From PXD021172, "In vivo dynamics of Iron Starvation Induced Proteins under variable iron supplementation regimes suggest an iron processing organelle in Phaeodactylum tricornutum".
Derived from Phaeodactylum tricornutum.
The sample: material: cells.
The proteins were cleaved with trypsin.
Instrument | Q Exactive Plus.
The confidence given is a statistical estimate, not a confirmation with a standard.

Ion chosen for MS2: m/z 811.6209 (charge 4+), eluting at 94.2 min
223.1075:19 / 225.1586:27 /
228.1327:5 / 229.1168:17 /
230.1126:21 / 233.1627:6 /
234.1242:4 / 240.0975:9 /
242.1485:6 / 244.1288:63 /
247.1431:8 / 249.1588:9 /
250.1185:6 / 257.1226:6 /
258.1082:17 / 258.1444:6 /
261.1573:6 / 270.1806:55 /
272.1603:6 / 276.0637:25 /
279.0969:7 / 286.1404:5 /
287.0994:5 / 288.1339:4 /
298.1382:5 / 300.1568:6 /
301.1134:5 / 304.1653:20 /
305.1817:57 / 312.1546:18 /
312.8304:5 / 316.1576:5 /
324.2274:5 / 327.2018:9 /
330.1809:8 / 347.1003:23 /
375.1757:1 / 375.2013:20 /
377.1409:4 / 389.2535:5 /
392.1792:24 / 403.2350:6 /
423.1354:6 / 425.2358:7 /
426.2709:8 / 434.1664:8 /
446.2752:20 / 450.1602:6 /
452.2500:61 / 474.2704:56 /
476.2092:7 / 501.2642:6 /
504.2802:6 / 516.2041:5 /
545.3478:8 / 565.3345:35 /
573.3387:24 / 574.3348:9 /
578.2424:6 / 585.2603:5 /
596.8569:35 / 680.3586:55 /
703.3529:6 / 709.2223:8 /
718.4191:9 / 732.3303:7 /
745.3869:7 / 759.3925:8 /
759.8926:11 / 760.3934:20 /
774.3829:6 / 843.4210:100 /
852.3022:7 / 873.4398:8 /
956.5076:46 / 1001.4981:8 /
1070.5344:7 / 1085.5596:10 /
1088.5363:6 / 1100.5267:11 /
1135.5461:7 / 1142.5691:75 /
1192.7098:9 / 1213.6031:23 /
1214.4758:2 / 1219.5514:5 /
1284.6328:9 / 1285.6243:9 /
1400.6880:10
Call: VAVFGVGDQQSYGDNFC[Carbamidomethyl]DAAGELYDLFSAK, 99%
Modified residues: carbamidomethylation on C17
Elemental formula: C144H207N35O49S
Precursor mass error: +1.3 ppm
Share of listed intensity explained: 65%
Bonds covered: 17 of 29
Protein's organism: Phaeodactylum tricornutum
Residues the ladder does not order: V1-V3, F4-G5, G7-D8, Y12-D18, S28-K30
Interpreted peaks: 305.18: y3, 452.25: y4, 565.33: y5, 680.36: y6, 843.42: y7, 956.51: y8, 1085.56: y9, 1142.57: y10, 1213.60: y11, 1284.63: y12, 270.18: b3, 474.27: b5, 573.34: b6, 745.39: b8, 873.44: b9, 1001.50: b10, 1088.54: b11, 1070.53: b11-H2O, 446.28: a5, 545.35: a6, 229.12: DL internal, 233.16: LF-CO internal, 247.14: VF internal, 257.12: QQ internal, 258.11: DAA internal, 261.16: LF internal, 276.06: C[Carbamidomethyl]D internal, 279.10: YD internal, 287.10: GDN internal, 300.16: GEL internal, 301.11: GDQ internal, 304.17: VFG internal, 347.10: C[Carbamidomethyl]DA internal, 375.20: AVFG internal, 392.18: LYD internal, 403.24: VFGV internal, 423.14: FC[Carbamidomethyl]D internal, 434.17: GDNF internal, 450.16: YGDN internal